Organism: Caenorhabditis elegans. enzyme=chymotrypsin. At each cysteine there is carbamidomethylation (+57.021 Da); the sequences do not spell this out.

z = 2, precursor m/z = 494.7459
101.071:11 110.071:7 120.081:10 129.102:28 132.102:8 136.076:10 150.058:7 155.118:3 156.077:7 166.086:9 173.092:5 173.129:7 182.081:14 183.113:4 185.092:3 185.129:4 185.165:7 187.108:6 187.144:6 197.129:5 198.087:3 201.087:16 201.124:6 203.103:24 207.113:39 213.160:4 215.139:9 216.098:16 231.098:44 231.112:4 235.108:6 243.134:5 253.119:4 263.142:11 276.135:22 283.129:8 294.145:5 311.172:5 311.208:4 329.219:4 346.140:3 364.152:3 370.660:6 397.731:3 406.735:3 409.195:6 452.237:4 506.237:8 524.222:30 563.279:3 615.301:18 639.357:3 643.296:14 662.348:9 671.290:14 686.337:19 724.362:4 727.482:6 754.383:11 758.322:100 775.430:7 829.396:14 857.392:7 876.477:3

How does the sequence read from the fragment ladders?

Taking the precursor at m/z 494.7459 with its charge of 2+, we get a neutral mass of 987.477 Da.

y series, read from the C-terminus, starting from water plus a proton (19.018):
y1 132.102: +113.084 = L/I
y? 639.357: +507.255 = a stretch of undetermined residues
y? 754.383: +115.026 = D
Subtract the last y ion from the whole peptide (MH+): 234.10 = a gap that could be A + Y, or F + S, or H + P

Here is the b series, read from the N-terminus and starting from a proton (1.007):
b2 235.108: +234.101 = a gap that could be A + Y, or F + S, or H + P
b4 506.237: +271.129 = a gap that could be D + R
b5 643.296: +137.059 = H
b6 758.322: +115.026 = D
b7 857.392: +99.070 = V
The last b ion falls 113.08 short of MH+ minus water, which corresponds to L/I

From b 506.237, y 639.357 and the neutral mass: 156.10 = R

Result: <gap 234.101>DRHDVL, incomplete where a mass is shown. Any L could be I.

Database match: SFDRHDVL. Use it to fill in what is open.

- SF: calculated 234.100, observed 234.101
Whole peptide: calculated 987.477 Da, measured 987.477.

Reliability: almost certain, 99%
Fragment assignments: H immonium (110.071) | F immonium (120.081) | y(1) (132.102) | a(2) (207.113) | y(2)-H2O (213.160) | b(2) (235.108) | b(6)-H2O²⁺ (370.660) | DRH internal (409.195) | b(4) (506.237) | DRHD internal (524.222) | a(5) (615.301) | y(5) (639.357) | b(5) (643.296) | y(6) (754.383) | b(6) (758.322) | a(7) (829.396) | b(7) (857.392)